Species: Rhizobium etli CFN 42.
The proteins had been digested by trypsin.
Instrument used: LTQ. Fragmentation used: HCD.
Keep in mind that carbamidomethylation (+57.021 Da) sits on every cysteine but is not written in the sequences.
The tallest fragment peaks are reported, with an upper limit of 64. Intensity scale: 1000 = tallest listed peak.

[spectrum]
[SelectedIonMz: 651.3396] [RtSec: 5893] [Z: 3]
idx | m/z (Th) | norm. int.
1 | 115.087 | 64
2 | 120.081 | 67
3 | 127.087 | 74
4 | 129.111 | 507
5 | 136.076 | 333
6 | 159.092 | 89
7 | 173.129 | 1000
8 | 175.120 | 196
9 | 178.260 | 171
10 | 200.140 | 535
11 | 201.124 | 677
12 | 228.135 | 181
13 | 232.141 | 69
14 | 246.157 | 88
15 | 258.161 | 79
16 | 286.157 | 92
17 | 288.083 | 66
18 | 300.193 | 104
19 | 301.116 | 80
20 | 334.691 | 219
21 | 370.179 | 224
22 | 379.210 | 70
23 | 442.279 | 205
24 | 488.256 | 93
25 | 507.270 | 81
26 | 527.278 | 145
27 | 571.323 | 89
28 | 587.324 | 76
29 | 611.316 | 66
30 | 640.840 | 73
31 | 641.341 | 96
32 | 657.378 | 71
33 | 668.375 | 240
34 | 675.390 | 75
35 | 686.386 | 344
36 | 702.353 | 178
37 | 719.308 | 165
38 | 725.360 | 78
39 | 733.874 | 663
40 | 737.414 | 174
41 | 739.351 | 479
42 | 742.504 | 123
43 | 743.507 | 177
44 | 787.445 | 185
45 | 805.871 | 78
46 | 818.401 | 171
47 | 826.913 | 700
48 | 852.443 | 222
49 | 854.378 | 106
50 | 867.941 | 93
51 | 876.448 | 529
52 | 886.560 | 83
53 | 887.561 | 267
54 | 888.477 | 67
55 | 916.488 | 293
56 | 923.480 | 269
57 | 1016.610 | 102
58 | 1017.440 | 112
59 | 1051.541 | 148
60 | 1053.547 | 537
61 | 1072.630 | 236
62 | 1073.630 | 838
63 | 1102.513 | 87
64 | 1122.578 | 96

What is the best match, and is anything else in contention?
- TVVWGENIHENTNAIVR (firm, 99%)

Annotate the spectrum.
159.09 = imm(W) | 173.13 = a2 | 175.12 = y1 | 200.14 = int. NI-CO | 201.12 = b2 | 228.14 = int. NI | 258.16 = int. VW-CO | 286.16 = int. VW | 300.19 = b3 | 301.12 = int. GEN | 527.28 = y9^2 | 640.84 = y11^2 | 641.34 = y11^2 isotope | 725.36 = y13-NH3^2 | 733.87 = y13^2 | 787.45 = y7 | 818.40 = y14-NH3^2 | 826.91 = y14^2 | 867.94 = y15-NH3^2 | 876.45 = y15^2 | 916.49 = y8 | 1053.55 = y9

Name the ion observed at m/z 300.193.
At m/z 300.193 the ion is b3, which denotes the first 3 residues (TVV), charge 1+.

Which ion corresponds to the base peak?
Ion: a2. m/z: 173.129. Corresponds to the first 2 residues (TV), charge 1+, minus CO.

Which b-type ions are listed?
b2 and b3.